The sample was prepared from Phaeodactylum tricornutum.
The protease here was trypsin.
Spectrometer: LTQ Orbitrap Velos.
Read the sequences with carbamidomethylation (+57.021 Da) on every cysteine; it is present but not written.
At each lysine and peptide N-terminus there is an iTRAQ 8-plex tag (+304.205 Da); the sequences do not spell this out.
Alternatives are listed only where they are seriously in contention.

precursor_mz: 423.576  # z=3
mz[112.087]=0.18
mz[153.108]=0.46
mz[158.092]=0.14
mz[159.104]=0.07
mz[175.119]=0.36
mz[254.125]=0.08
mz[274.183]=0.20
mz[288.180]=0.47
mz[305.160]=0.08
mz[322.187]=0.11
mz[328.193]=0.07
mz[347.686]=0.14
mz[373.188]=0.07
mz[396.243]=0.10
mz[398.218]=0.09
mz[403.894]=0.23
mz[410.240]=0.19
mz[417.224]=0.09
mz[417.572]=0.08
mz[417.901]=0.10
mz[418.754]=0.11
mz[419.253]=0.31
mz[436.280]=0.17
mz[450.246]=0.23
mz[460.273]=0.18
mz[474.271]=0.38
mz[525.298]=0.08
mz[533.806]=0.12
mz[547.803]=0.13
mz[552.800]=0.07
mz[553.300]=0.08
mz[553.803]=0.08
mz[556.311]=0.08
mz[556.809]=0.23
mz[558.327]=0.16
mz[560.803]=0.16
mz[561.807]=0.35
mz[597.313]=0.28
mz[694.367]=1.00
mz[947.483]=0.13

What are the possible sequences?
{"NRPFQFR": "99%"}

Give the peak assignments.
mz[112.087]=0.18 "imm(R-NH3)"
mz[153.108]=0.46 "n/a"
mz[158.092]=0.14 "y1-NH3"
mz[159.104]=0.07 "n/a"
mz[175.119]=0.36 "y1"
mz[254.125]=0.08 "n/a"
mz[274.183]=0.20 "n/a"
mz[288.180]=0.47 "b2++"
mz[305.160]=0.08 "y2-NH3"
mz[322.187]=0.11 "y2"
mz[328.193]=0.07 "b3-NH3++"
mz[347.686]=0.14 "y5++"
mz[373.188]=0.07 "internal-PFQ"
mz[396.243]=0.10 "n/a"
mz[398.218]=0.09 "n/a"
mz[403.894]=0.23 "n/a"
mz[410.240]=0.19 "b4++"
mz[417.224]=0.09 "y6-NH3++"
mz[417.572]=0.08 "prec-H2O+++"
mz[417.901]=0.10 "prec-NH3+++"
mz[418.754]=0.11 "n/a"
mz[419.253]=0.31 "b1"
mz[436.280]=0.17 "n/a"
mz[450.246]=0.23 "y3"
mz[460.273]=0.18 "n/a"
mz[474.271]=0.38 "b5++"
mz[525.298]=0.08 "n/a"
mz[533.806]=0.12 "n/a"
mz[547.803]=0.13 "b6++"
mz[552.800]=0.07 "n/a"
mz[553.300]=0.08 "n/a"
mz[553.803]=0.08 "n/a"
mz[556.311]=0.08 "n/a"
mz[556.809]=0.23 "n/a"
mz[558.327]=0.16 "b2-NH3"
mz[560.803]=0.16 "n/a"
mz[561.807]=0.35 "n/a"
mz[597.313]=0.28 "y4"
mz[694.367]=1.00 "y5"
mz[947.483]=0.13 "n/a"

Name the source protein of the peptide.
peptidylprolyl isomerase (PTTT1_LOCUS54735, A0A8J9SJJ3), residues 109 to 115.